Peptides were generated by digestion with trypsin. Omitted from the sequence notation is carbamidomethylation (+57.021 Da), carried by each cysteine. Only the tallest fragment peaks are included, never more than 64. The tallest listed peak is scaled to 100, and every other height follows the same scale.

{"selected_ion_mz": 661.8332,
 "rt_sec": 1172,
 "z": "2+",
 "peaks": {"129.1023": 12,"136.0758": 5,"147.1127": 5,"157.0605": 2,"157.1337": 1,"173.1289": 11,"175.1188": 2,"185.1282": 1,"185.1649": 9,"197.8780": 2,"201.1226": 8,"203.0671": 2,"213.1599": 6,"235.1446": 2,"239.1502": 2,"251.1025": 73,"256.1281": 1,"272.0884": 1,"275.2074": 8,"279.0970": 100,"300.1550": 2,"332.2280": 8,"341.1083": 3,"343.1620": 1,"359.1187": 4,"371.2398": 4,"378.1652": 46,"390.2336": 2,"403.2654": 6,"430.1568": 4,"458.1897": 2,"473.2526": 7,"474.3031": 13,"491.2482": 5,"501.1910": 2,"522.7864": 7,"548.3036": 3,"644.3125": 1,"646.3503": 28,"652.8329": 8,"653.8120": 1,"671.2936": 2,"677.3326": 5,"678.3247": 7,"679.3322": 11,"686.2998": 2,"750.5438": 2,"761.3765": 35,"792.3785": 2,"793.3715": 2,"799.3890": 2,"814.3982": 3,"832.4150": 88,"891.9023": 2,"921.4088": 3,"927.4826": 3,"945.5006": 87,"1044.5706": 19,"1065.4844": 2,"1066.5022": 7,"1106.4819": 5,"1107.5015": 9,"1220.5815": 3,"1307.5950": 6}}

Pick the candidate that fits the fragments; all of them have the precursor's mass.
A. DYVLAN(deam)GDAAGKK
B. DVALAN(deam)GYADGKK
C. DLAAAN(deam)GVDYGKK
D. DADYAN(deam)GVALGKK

Best fit: A
b and y ion matches: 15 for A, 3 for B, 4 for C and 3 for D.

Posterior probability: 99%
Labelled peaks: 129.1023 (y1-H2O) | 136.0758 (imm(Y)) | 147.1127 (y1) | 157.1337 (internal LA-CO) | 185.1282 (internal LA) | 185.1649 (internal VL-CO) | 213.1599 (internal VL) | 251.1025 (a2) | 275.2074 (y2) | 279.0970 (b2) | 300.1550 (internal LAN(deam)) | 332.2280 (y3) | 359.1187 (internal AN(deam)GD) | 378.1652 (b3) | 403.2654 (y4) | 473.2526 (y10++) | 474.3031 (y5) | 491.2482 (b4) | 522.7864 (y11++) | 646.3503 (y7) | 652.8329 (precursor-H2O++) | 761.3765 (y8) | 814.3982 (y9-H2O) | 832.4150 (y9) | 927.4826 (y10-H2O) | 945.5006 (y10) | 1044.5706 (y11)